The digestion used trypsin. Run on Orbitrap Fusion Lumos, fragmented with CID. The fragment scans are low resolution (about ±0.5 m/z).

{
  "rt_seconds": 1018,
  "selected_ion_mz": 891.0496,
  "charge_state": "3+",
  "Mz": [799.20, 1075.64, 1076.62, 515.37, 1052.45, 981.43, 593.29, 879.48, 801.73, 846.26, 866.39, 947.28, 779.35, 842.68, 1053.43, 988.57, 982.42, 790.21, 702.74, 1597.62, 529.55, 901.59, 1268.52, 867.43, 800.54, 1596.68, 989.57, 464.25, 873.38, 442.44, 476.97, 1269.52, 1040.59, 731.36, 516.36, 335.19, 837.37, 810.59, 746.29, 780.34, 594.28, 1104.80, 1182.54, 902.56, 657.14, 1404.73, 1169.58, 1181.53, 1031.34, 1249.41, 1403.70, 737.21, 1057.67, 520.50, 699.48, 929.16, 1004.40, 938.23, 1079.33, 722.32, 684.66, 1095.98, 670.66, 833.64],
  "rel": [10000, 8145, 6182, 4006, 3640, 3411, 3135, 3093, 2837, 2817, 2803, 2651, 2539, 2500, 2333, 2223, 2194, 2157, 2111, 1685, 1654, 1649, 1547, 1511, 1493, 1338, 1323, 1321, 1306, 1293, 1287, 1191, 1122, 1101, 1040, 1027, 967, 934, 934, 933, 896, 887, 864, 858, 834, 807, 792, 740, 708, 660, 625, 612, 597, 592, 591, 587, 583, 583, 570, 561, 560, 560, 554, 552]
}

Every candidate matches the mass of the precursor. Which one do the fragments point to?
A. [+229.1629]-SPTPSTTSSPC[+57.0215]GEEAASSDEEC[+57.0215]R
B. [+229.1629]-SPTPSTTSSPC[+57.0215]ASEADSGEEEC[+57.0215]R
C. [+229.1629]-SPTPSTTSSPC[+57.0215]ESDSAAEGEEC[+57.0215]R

Option: B; peptide: [+229.1629]-SPTPSTTSSPC[+57.0215]ASEADSGEEEC[+57.0215]R. Tally of matched b and y ions: 15 for A, 22 for B and 15 for C.

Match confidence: confident
Annotated peaks: 335.19 = y2, 464.25 = y3, 515.37 = b3, 516.36 = b3 iso1, 593.29 = y4, 594.28 = y4 iso1, 670.66 = y12(2+), 699.48 = b5, 702.74 = b12(2+), 722.32 = y5, 746.29 = b13(2+), 779.35 = y6, 780.34 = y6 iso1, 799.20 = y14(2+), 800.54 = b6, 810.59 = b14(2+), 842.68 = y15(2+), 846.26 = b15(2+), 866.39 = y7, 867.43 = y7 iso1, 901.59 = b7, 902.56 = b7 iso1, 947.28 = b17(2+), 981.43 = y8, 982.42 = y8 iso1, 988.57 = b8, 989.57 = b8 iso1, 1052.45 = y9, 1053.43 = y9 iso1, 1057.67 = b9-H2O, 1075.64 = b9, 1076.62 = b9 iso1, 1104.80 = b20(2+), 1181.53 = y10, 1249.41 = b22(2+), 1268.52 = y11, 1269.52 = y11 iso1, 1403.70 = b12, 1596.68 = y14